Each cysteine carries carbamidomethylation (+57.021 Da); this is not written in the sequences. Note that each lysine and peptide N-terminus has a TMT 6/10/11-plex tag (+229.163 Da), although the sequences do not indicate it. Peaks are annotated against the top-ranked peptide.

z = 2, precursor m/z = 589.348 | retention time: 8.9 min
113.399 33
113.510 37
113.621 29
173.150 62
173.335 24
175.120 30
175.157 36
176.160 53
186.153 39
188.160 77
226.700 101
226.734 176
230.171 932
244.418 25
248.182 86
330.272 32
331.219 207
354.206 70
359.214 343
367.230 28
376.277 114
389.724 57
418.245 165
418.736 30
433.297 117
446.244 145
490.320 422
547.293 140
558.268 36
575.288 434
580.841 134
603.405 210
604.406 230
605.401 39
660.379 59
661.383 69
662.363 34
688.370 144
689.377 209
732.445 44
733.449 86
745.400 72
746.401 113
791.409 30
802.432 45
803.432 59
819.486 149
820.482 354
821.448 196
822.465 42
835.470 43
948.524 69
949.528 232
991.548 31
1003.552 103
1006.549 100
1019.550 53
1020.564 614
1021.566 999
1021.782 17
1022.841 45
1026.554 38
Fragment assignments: y1 +K (376.277) | y2 +G (433.297) | y3 +G (490.320) | y4 +L (603.405) | y5 +E (732.445) | y6 +S (819.486) | b1 +E (359.214) | b2 +S (446.244) | b3 +E (575.288) | b4 +L (688.370) | b5 +G (745.400) | b6 +G (802.432) | a1 (331.219) | a2 (418.245) | a3 (547.293) | a4 (660.379) | p-NH3++ (580.841) | intact tag (230.171)
Sequences that fit:
#1 ESELGGK (fair)
#2 ESEIGGK (speculative)
Neutral mass: 1176.681 Da

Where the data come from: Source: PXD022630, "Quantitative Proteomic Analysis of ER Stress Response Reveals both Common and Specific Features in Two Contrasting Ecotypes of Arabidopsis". Derived from Arabidopsis thaliana. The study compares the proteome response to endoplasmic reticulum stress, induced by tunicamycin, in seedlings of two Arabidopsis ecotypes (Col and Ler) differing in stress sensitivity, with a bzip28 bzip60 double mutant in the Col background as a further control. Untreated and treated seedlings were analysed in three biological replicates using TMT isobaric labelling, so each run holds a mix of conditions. The sample: material: whole seedlings. Cleaved with trypsin. Spectra from Q Exactive, fragmentation method HCD.